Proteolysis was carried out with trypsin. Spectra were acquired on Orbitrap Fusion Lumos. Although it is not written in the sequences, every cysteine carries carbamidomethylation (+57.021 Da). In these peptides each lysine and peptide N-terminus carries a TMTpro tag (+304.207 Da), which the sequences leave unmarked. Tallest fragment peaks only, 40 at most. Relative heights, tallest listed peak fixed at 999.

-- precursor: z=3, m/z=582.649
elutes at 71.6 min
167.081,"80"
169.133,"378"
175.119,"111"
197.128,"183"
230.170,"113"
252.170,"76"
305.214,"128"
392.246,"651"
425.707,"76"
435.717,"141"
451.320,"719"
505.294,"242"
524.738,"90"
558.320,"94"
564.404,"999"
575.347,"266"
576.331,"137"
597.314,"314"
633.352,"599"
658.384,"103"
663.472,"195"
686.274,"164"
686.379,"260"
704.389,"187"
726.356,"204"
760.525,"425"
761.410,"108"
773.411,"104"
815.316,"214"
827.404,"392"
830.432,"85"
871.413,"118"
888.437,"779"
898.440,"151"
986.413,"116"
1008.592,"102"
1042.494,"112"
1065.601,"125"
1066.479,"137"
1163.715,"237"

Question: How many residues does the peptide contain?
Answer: A total of 10 residues.

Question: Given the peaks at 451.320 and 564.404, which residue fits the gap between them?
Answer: With a residue mass of 113.084, leucine or isoleucine (L/I) matches the gap of 113.084.

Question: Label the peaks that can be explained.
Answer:
169.133 internal-PV-CO
197.128 internal-PV
305.214 tag ion
392.246 b1
451.320 y1
558.320 b3-H2O
564.404 y2
576.331 b3
663.472 y3
686.379 b4-H2O
704.389 b4
760.525 y4
773.411 b5-H3PO4
888.437 b6-H3PO4
986.413 b6

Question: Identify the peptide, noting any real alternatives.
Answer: SPSQS[Phospho]DPVLK
Conf.: 0.99

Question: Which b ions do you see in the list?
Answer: b1, b3, b4 and b6.

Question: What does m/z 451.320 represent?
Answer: You are looking at y1 at m/z 451.320, which corresponds to the last residue (K), charge 1+.